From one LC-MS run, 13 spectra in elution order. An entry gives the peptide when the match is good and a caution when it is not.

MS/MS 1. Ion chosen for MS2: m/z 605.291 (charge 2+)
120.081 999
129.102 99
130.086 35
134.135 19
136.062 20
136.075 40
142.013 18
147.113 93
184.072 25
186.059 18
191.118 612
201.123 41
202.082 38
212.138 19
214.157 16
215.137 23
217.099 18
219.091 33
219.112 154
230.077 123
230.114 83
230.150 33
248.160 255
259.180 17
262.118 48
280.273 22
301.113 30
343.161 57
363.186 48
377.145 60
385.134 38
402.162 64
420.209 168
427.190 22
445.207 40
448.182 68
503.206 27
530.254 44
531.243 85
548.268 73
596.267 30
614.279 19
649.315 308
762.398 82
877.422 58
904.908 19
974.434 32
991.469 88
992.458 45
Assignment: AFNDITQGDTK, 99%
Theoretical neutral mass: 1208.5673 Da
Taxon: Planoprotostelium fungivorum
Neutral mass: 1208.567 Da
Fragment assignments:
m/z 147.113: y1 +K
m/z 248.160: y2 +T
m/z 363.186: y3 +D
m/z 420.209: y4 +G
m/z 548.268: y5 +Q
m/z 649.315: y6 +T
m/z 762.398: y7 +I
m/z 877.422: y8 +D
m/z 991.469: y9 +N
m/z 219.112: b2 +AF
m/z 448.182: b4 +ND
m/z 129.102: y1-18
m/z 130.086: y1-17
m/z 230.150: y2-18
m/z 530.254: y5-18
m/z 531.243: y5-17
m/z 974.434: y9-17
m/z 191.118: a2
m/z 202.082: ND-28 internal
m/z 215.137: IT internal
m/z 230.077: ND internal
m/z 230.114: TQ internal
m/z 262.118: FN internal
m/z 301.113: QGD internal
m/z 343.161: NDI internal
m/z 377.145: FND internal
m/z 402.162: TQGD internal
m/z 120.081: immonium F

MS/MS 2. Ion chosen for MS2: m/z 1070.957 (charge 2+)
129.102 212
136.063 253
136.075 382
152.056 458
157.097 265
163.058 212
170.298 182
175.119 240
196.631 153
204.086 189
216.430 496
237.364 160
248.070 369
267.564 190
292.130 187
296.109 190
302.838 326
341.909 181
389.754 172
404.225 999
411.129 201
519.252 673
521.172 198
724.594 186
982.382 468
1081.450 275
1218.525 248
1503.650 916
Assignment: GVSC[Carbamidomethyl]YAPSTHVC[Carbamidomethyl]STDDTGAR, 90%
Theoretical neutral mass: 2139.8950 Da
Taxon: Planoprotostelium fungivorum
Neutral mass: 2139.899 Da
Fragment assignments:
m/z 175.119: y1 +R
m/z 404.225: y4 +TGA
m/z 519.252: y5 +D
m/z 982.382: y9
m/z 1081.450: y10 +V
m/z 1218.525: y11 +H
m/z 1503.650: y14 +PST
m/z 157.097: b2 +GV
m/z 129.102: a2
m/z 248.070: SC[Carbamidomethyl] internal
m/z 136.075: immonium Y

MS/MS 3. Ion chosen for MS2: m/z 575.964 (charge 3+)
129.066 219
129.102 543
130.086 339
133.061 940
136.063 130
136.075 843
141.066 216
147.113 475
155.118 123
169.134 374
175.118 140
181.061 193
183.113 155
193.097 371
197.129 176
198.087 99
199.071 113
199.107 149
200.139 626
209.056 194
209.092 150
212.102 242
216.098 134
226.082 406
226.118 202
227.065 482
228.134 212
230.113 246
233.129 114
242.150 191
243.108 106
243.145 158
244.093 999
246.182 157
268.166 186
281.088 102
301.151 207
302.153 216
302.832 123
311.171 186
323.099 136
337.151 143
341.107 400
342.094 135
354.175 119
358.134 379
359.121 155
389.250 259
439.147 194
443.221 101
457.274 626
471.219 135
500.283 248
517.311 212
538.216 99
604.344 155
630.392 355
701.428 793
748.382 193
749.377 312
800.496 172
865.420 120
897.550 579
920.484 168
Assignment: DQNIQDDPVALQNKK, 99%
Theoretical neutral mass: 1724.8693 Da
Neutral mass: 1724.870 Da
Fragment assignments:
m/z 147.113: y1 +K
m/z 389.250: y3 +NK
m/z 517.311: y4 +Q
m/z 630.392: y5 +L
m/z 701.428: y6 +A
m/z 800.496: y7 +V
m/z 897.550: y8 +P
m/z 244.093: b2 +DQ
m/z 358.134: b3 +N
m/z 471.219: b4 +I
m/z 129.102: y1-18
m/z 130.086: y1-17
m/z 500.283: y4-17
m/z 226.082: b2-18
m/z 227.065: b2-17
m/z 341.107: b3-17
m/z 216.098: a2
m/z 443.221: a4
m/z 268.166: PVA internal
m/z 359.121: QDD internal

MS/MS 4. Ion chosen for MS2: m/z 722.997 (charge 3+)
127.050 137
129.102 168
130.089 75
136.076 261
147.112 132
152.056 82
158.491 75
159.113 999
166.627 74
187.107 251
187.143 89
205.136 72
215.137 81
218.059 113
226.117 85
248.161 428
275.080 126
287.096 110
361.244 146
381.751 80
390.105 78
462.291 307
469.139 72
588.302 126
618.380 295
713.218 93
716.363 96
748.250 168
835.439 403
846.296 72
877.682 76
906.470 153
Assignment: SVGDNC[Carbamidomethyl]DVAATGNAGC[Carbamidomethyl]GVTITK, 90%
Theoretical neutral mass: 2165.9681 Da
Taxon: Planoprotostelium fungivorum
Neutral mass: 2165.969 Da
Fragment assignments:
m/z 147.112: y1 +K
m/z 248.161: y2 +T
m/z 361.244: y3 +I
m/z 462.291: y4 +T
m/z 618.380: y6 +GV
m/z 835.439: y8 +GC[Carbamidomethyl]
m/z 906.470: y9 +A
m/z 187.107: b2 +SV
m/z 748.250: b7
m/z 129.102: y1-18
m/z 130.089: y1-17
m/z 226.117: b3-18
m/z 159.113: a2
m/z 187.143: TI-28 internal
m/z 215.137: TI internal
m/z 218.059: GC[Carbamidomethyl] internal
m/z 275.080: NC[Carbamidomethyl] internal
m/z 287.096: GDN internal
m/z 390.105: DNC[Carbamidomethyl] internal

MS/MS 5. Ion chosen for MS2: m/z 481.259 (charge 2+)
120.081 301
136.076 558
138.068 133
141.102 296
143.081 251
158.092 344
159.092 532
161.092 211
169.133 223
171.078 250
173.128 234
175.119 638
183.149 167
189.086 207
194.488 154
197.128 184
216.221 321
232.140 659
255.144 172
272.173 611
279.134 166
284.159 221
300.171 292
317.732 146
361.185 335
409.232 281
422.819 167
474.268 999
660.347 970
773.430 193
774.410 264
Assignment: STLWIEGR, 99%
Theoretical neutral mass: 960.5029 Da
Taxon: Planoprotostelium fungivorum
Neutral mass: 960.503 Da
Fragment assignments:
m/z 175.119: y1 +R
m/z 232.140: y2 +G
m/z 361.185: y3 +E
m/z 474.268: y4 +I
m/z 660.347: y5 +W
m/z 773.430: y6 +L
m/z 189.086: b2 +ST
m/z 158.092: y1-17
m/z 171.078: b2-18
m/z 284.159: b3-18
m/z 161.092: a2
m/z 272.173: LW-28 internal
m/z 300.171: LW internal
m/z 159.092: immonium W

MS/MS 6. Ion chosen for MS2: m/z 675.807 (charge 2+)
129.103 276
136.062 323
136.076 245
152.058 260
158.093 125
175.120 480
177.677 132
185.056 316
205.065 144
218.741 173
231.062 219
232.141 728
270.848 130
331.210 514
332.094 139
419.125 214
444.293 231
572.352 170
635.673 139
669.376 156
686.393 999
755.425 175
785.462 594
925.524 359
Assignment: DDMGM[Oxidation]VNQIVGR, 80%; else DDM[Oxidation]GMVNQIVGR, 10%
Too few site-determining ions to place the modification firmly.
Neutral mass: 1349.599 Da
Fragment assignments (best match):
m/z 175.120: y1 +R
m/z 232.141: y2 +G
m/z 331.210: y3 +V
m/z 444.293: y4 +I
m/z 572.352: y5 +Q
m/z 686.393: y6 +N
m/z 785.462: y7 +V
m/z 231.062: b2 +DD
m/z 419.125: b4 +MG
m/z 158.093: y1-17
m/z 669.376: y6-17
m/z 925.524: y9-64
m/z 205.065: GM[Oxidation] internal

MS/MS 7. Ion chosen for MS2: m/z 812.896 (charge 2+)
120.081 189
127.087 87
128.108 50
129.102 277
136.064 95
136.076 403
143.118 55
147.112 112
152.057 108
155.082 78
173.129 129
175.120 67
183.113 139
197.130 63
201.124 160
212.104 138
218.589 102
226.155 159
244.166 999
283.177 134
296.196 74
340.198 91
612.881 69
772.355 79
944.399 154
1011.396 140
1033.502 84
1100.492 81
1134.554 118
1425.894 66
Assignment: VTLGPGGVGDYSYDPK, 90%
Theoretical neutral mass: 1623.7781 Da
Taxon: Planoprotostelium fungivorum
Neutral mass: 1623.777 Da
Fragment assignments:
m/z 147.112: y1 +K
m/z 244.166: y2 +P
m/z 772.355: y6
m/z 944.399: y8 +GD
m/z 1100.492: y10 +GV
m/z 201.124: b2 +VT
m/z 129.102: y1-18
m/z 226.155: y2-18
m/z 183.113: b2-18
m/z 296.196: b3-18
m/z 173.129: a2
m/z 127.087: GP-28 internal
m/z 155.082: GP internal
m/z 212.104: GPG internal
m/z 136.076: immonium Y

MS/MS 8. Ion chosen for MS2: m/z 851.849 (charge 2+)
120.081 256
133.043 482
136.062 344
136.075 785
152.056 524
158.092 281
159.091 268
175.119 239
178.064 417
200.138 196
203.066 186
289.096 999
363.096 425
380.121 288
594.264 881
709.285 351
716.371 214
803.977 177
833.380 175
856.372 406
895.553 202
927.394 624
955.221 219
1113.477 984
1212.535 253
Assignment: SDC[Carbamidomethyl]QVWAFDTC[Carbamidomethyl]GTR, 99%
Theoretical neutral mass: 1701.6875 Da
Taxon: Planoprotostelium fungivorum
Neutral mass: 1701.683 Da
Fragment assignments:
m/z 175.119: y1 +R
m/z 594.264: y5
m/z 709.285: y6 +D
m/z 856.372: y7 +F
m/z 927.394: y8 +A
m/z 1113.477: y9 +W
m/z 1212.535: y10 +V
m/z 203.066: b2 +SD
m/z 363.096: b3 +C[Carbamidomethyl]
m/z 158.092: y1-17
m/z 289.096: C[Carbamidomethyl]Q internal
m/z 120.081: immonium F
m/z 133.043: immonium C(cam)
m/z 159.091: immonium W

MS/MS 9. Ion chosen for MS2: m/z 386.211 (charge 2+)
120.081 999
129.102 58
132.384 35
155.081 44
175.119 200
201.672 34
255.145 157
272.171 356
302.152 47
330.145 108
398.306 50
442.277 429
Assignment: [Gln->pyro-Glu]-QAFGLPR, 95%
Theoretical neutral mass: 770.4075 Da
Taxon: Planoprotostelium fungivorum
Neutral mass: 770.407 Da
Fragment assignments:
m/z 175.119: y1 +R
m/z 272.171: y2 +P
m/z 442.277: y4 +GL
m/z 330.145: b3 +[Gln->pyro-Glu]-QAF
m/z 255.145: y2-17
m/z 155.081: a2
m/z 302.152: a3
m/z 120.081: immonium F

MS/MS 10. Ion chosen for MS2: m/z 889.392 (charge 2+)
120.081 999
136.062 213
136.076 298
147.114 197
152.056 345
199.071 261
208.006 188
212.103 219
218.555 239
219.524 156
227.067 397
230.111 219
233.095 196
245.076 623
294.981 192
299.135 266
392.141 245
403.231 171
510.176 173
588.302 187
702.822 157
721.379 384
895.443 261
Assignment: EDFMTQMSSPNSYLK, 90%
Theoretical neutral mass: 1776.7699 Da
Taxon: Planoprotostelium fungivorum
Neutral mass: 1776.769 Da
Fragment assignments:
m/z 147.114: y1 +K
m/z 721.379: y6
m/z 895.443: y8 +SS
m/z 245.076: b2 +ED
m/z 392.141: b3 +F
m/z 227.067: b2-18
m/z 212.103: PN internal
m/z 230.111: TQ internal
m/z 233.095: MT internal
m/z 120.081: immonium F
m/z 136.076: immonium Y

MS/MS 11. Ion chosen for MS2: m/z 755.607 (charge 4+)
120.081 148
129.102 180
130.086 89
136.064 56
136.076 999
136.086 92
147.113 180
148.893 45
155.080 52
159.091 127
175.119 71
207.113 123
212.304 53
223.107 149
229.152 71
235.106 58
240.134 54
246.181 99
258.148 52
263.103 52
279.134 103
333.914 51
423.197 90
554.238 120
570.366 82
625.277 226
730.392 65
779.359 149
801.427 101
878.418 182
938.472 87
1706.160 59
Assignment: AVHDMAPGVYAYSYDDGVGLHAC[Carbamidomethyl]PAGVVK, 90%
Theoretical neutral mass: 3018.4004 Da
Taxon: Planoprotostelium fungivorum
Neutral mass: 3018.399 Da
Fragment assignments:
m/z 147.113: y1 +K
m/z 246.181: y2 +V
m/z 570.366: y6
m/z 730.392: y7 +C[Carbamidomethyl]
m/z 801.427: y8 +A
m/z 423.197: b4
m/z 554.238: b5 +M
m/z 625.277: b6 +A
m/z 779.359: b8 +PG
m/z 878.418: b9 +V
m/z 129.102: y1-18
m/z 130.086: y1-17
m/z 229.152: y2-17
m/z 155.080: PG internal
m/z 207.113: YA-28 internal
m/z 235.106: YA internal
m/z 136.076: immonium Y

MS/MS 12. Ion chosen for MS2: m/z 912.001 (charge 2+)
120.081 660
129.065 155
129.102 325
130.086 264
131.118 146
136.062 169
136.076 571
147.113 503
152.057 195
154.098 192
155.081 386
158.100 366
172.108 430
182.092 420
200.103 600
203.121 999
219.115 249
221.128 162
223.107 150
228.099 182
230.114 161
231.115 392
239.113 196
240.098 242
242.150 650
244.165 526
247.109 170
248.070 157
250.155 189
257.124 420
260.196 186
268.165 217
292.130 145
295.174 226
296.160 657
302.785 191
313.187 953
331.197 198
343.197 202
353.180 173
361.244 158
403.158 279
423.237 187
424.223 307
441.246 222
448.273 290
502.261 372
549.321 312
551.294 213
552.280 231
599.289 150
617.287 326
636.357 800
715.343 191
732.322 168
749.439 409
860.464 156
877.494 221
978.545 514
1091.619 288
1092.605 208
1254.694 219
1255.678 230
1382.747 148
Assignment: QALQQYLTQISTSTIK, 99%
Theoretical neutral mass: 1821.9836 Da
Taxon: Candida parapsilosis
Neutral mass: 1821.987 Da
Fragment assignments:
m/z 147.113: y1 +K
m/z 260.196: y2 +I
m/z 361.244: y3 +T
m/z 448.273: y4 +S
m/z 549.321: y5 +T
m/z 636.357: y6 +S
m/z 749.439: y7 +I
m/z 877.494: y8 +Q
m/z 978.545: y9 +T
m/z 1091.619: y10 +L
m/z 1254.694: y11 +Y
m/z 1382.747: y12 +Q
m/z 200.103: b2 +QA
m/z 313.187: b3 +L
m/z 441.246: b4 +Q
m/z 129.102: y1-18
m/z 130.086: y1-17
m/z 860.464: y8-17
m/z 182.092: b2-18
m/z 295.174: b3-18
m/z 296.160: b3-17
m/z 423.237: b4-18
m/z 424.223: b4-17
m/z 551.294: b5-18
m/z 552.280: b5-17
m/z 715.343: b6-17
m/z 172.108: a2
m/z 230.114: TQ internal
m/z 242.150: LQ internal
m/z 257.124: QQ internal
m/z 292.130: QY internal
m/z 343.197: LTQ internal
m/z 136.076: immonium Y

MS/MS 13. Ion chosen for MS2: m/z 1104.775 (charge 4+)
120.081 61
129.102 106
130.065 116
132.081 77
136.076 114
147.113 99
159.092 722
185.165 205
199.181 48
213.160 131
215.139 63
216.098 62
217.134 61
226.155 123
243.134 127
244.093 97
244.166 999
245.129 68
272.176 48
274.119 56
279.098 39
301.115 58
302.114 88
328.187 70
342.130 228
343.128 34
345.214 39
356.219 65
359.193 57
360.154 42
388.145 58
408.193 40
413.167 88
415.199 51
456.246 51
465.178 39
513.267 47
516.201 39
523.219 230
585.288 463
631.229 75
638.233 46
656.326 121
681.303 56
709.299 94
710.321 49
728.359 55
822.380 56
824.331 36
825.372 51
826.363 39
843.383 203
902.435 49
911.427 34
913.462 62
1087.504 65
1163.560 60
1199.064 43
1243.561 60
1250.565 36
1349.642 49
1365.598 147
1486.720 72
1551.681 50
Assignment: VIDQGSQDPFYDWIIELSQATDTAHVHSVSYGSLAPEDPK, 99%
Theoretical neutral mass: 4415.0870 Da
Taxon: Planoprotostelium fungivorum
Neutral mass: 4415.071 Da
Fragment assignments:
m/z 147.113: y1 +K
m/z 244.166: y2 +P
m/z 359.193: y3 +D
m/z 585.288: y5 +PE
m/z 656.326: y6 +A
m/z 913.462: y9 +GSL
m/z 1163.560: y11 +SY
m/z 1486.720: y14 +HSV
m/z 1199.064: y23^2
m/z 213.160: b2 +VI
m/z 328.187: b3 +D
m/z 456.246: b4 +Q
m/z 513.267: b5 +G
m/z 728.359: b7 +SQ
m/z 843.383: b8 +D
m/z 1087.504: b10 +PF
m/z 1250.565: b11 +Y
m/z 1365.598: b12 +D
m/z 1551.681: b13 +W
m/z 129.102: y1-18
m/z 226.155: y2-18
m/z 825.372: b8-18
m/z 826.363: b8-17
m/z 185.165: a2
m/z 215.139: IE-28 internal
m/z 216.098: SQ internal
m/z 217.134: PF-28 internal
m/z 243.134: IE internal
m/z 244.093: DQ internal
m/z 245.129: PF internal
m/z 274.119: DW-28 internal
m/z 279.098: YD internal
m/z 301.115: DQG internal
m/z 302.114: DW internal
m/z 342.130: PED internal
m/z 356.219: IIE internal
m/z 360.154: DPF internal
m/z 388.145: DQGS internal
m/z 408.193: PFY internal
m/z 413.167: APED internal
m/z 415.199: DWI internal
m/z 465.178: YDW internal
m/z 523.219: DPFY internal
m/z 709.299: PFYDW internal
m/z 822.380: PFYDWI internal
m/z 120.081: immonium F
m/z 136.076: immonium Y
m/z 159.092: immonium W

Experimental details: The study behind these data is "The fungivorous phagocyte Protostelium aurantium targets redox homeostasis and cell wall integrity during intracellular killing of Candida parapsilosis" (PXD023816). Organisms in this study: Lodderomyces parapsilosis and Planoprotostelium fungivorum. Amoebae sonicated; granule-enriched pellet extracted with 2% acetic acid, concentrated (10 kDa filter), reduced, alkylated, precipitated, trypsin/LysC digested; nano-LC (Acclaim PepMap C18, 50 cm) on Q Exactive HF, positive mode, data-dependent Top15 HCD. Conditions of this sample: material: amoeba trophozoite cytoplasmic granules; medium: 2 mM phosphate buffer with Candida parapsilosis as food; extract: 2% acetic acid extract of membrane pellet, 10 kDa concentrated. Digestion protease: trypsin. MS/MS acquired on Q Exactive HF.